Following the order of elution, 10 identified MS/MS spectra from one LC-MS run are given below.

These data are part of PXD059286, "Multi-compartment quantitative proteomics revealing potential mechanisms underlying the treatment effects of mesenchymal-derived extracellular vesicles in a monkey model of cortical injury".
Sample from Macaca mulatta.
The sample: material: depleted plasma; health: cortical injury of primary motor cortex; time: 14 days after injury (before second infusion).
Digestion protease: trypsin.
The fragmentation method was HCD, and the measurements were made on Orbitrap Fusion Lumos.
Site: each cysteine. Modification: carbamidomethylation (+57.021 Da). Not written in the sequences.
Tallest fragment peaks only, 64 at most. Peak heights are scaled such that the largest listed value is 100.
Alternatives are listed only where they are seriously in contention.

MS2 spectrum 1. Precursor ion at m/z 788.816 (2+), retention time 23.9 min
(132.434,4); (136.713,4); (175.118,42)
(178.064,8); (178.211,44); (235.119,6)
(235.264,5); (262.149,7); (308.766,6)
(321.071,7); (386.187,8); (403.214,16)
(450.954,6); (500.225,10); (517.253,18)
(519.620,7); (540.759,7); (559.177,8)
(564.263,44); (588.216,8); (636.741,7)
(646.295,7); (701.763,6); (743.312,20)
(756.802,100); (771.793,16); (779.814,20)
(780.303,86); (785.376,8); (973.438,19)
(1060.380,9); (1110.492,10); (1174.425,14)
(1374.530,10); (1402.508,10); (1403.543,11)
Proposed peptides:
1) CCEHGMRENPMR, probability 99%
Peaks accounted for:
y1	175.118
y3	403.214
y4	517.253
y5	646.295
y9^2	564.263
b2	321.071
b8	1060.380
b9	1174.425
b11	1402.508
b11^2	701.763
y3-17	386.187
y4-17	500.225
y6-17	785.376
y8-17	973.438
y9-17	1110.492
parent-18^2	779.814
parent-17^2	780.303

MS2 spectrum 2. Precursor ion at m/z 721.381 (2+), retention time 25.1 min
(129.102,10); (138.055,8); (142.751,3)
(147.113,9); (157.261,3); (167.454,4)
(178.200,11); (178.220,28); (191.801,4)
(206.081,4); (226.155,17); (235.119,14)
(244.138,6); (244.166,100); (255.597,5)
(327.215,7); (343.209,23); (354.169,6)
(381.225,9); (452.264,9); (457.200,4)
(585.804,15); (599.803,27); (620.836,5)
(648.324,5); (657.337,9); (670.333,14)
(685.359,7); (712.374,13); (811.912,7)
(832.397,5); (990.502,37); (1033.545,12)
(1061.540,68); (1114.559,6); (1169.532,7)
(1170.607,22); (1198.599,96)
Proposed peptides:
1) GLRQGYSVEAHPK, probability 90%
Peaks accounted for:
y1	147.113
y2	244.166
y3	381.225
y4	452.264
b3	327.215
b9	990.502
b10	1061.540
b11	1198.599
b11^2	599.803
b12^2	648.324
y1-18	129.102
y2-18	226.155
a10	1033.545
a11	1170.607
parent-18^2	712.374
int HP	235.119

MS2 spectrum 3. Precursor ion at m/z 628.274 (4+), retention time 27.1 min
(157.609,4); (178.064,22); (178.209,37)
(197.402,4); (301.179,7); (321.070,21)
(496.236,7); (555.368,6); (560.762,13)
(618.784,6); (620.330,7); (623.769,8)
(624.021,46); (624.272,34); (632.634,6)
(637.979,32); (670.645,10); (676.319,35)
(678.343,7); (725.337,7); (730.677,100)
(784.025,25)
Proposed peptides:
1) CCYDGVRINHDETCEQRAAR, probability 90%
Peaks accounted for:
y5^2	301.179
y8^2	496.236
y9^2	560.762
y16^3	637.979
y17^3	676.319
y18^3	730.677
y19^3	784.025
b2	321.070
parent-18^4	623.769
parent-17^4	624.021
parent-17^4 M+1	624.272

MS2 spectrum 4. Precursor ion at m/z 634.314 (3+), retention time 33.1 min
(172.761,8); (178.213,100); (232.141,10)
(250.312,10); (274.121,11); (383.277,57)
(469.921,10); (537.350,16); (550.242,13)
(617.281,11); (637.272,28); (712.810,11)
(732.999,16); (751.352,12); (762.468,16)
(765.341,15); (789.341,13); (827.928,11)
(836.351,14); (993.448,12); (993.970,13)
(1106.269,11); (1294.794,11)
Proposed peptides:
1) RLLPGPQESSAQSSACGR, probability 90%
Peaks accounted for:
y2	232.141
y5	550.242
y6	637.272
y7	765.341
b3	383.277
b5	537.350
b7	762.468

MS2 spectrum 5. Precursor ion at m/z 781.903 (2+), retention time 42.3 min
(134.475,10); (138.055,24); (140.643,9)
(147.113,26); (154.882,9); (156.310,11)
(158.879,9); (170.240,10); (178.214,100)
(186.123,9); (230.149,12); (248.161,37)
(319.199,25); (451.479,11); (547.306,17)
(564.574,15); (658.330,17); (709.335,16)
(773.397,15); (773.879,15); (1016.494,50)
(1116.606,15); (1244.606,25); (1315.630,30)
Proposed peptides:
1) GKWERPFDVEATK, probability 90%
Peaks accounted for:
y1	147.113
y2	248.161
y3	319.199
y5	547.306
b2	186.123
b8	1016.494
b10	1244.606
b11	1315.630
b11^2	658.330
y2-18	230.149
parent-17^2	773.397

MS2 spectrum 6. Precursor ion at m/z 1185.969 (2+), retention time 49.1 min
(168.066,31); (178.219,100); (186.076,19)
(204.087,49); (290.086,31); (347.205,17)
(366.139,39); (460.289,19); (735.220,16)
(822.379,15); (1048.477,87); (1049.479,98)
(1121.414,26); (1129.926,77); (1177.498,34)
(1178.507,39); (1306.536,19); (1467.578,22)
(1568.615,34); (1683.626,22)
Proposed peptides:
1) IPGTCCDTCEEPECSDITAR, probability 90%
Peaks accounted for:
y3	347.205
y4	460.289
y7	822.379
y9	1048.477
y9 M+1	1049.479

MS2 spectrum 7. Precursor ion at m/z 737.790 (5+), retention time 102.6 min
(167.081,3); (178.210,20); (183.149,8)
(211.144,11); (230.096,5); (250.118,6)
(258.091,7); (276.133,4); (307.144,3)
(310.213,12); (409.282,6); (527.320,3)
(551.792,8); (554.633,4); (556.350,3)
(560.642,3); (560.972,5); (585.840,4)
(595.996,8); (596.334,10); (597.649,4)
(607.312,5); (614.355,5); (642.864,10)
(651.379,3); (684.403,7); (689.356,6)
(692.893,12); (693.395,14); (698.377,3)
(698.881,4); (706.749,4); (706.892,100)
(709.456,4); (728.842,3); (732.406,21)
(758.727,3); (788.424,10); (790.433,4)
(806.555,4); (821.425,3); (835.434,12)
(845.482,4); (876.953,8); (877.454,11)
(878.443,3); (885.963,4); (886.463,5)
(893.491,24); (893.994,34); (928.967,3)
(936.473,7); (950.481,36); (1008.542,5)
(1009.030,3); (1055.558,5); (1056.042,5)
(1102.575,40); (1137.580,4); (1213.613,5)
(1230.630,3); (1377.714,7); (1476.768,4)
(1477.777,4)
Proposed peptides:
1) VRSVLRPSQFGGQPCTEPLVVFQPCIPSKLCK, probability 90%
Peaks accounted for:
y2	307.144
y6	732.406
y7	845.482
y9	1102.575
y9^2	551.792
y10	1230.630
y11	1377.714
y11^2	689.356
y12	1476.768
y13^2	788.424
y15^2	893.491
y15^3	595.996
y17^2	1008.542
b10^2	585.840
b11^2	614.355
b12^2	642.864
b13^2	706.892
b15^2	835.434
b16^2	885.963
b17^2	950.481
b19^2	1055.558
y10-17	1213.613
y10-17^2	607.312
b13-17^2	698.377
b16-18^2	876.953
b16-17^2	877.454
int PL-28	183.149
int PL	211.144
int PC-28	230.096
int PC	258.091
int QF	276.133
int PLV	310.213
int PLVV	409.282
int PLVVF	556.350
y15^3 M+1	596.334
b13-17^2 M+1	698.881
b16^2 M+1	886.463
y15^2 M+1	893.994
y12 M+1	1477.777

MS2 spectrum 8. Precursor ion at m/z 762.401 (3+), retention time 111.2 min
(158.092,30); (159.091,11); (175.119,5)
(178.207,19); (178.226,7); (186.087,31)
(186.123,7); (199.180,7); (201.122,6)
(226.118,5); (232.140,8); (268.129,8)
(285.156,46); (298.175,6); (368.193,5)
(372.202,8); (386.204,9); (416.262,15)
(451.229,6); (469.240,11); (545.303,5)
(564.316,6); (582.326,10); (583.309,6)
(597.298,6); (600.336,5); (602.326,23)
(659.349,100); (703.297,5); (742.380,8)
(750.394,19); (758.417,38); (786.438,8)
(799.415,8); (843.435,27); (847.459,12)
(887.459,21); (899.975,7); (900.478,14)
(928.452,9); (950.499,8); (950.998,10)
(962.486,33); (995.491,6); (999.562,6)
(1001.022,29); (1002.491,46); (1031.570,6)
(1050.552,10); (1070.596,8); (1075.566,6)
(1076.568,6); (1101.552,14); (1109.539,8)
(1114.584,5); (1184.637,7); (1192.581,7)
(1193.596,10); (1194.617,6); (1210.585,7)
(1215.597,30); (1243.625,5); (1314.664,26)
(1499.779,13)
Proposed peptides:
1) NAVTTLWGKVNVDEVGGEALGR, probability 99%
Peaks accounted for:
y1	175.119
y2	232.140
y4	416.262
y5	545.303
y6	602.326
y7	659.349
y8	758.417
y9	887.459
y10	1002.491
y11	1101.552
y12	1215.597
y13	1314.664
y15	1499.779
y15^2	750.394
y17^2	899.975
y18^2	950.499
y19^2	1001.022
y20^2	1050.552
b2	186.087
b3	285.156
b4	386.204
b6	600.336
b8	843.435
b10	1070.596
b11	1184.637
b3-17	268.129
b4-18	368.193
b5-18	469.240
b6-18	582.326
b6-17	583.309
b19-17^2	962.486
a2	158.092
int GK	186.123
int VT	201.122
int WGK	372.202
immonium W	159.091
y17^2 M+1	900.478
y18^2 M+1	950.998

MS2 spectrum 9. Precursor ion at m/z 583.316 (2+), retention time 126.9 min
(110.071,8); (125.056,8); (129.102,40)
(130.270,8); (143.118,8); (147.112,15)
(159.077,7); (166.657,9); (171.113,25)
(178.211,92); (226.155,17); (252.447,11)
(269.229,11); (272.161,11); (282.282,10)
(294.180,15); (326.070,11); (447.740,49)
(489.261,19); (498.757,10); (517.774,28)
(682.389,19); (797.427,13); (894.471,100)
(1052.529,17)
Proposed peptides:
1) LGTPDFQLFK, probability 99%
Peaks accounted for:
y1	147.112
y2	294.180
y5	682.389
y6	797.427
y7	894.471
y7^2	447.740
y9	1052.529
b2	171.113
b3	272.161
y1-18	129.102
y8-18^2	489.261
y9-18^2	517.774
a2	143.118
int GT	159.077

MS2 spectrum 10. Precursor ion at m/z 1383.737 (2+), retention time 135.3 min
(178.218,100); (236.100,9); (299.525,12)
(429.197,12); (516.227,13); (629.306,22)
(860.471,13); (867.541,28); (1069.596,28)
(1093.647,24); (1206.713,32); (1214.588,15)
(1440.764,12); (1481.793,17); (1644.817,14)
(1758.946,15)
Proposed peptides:
1) SAGWNIPIGLLYCDLPEPRKPLEK, probability 90%
Peaks accounted for:
y7	867.541
y9	1093.647
y10	1206.713
y12	1481.793
y13	1644.817
y18^2	1069.596
b5	516.227
b6	629.306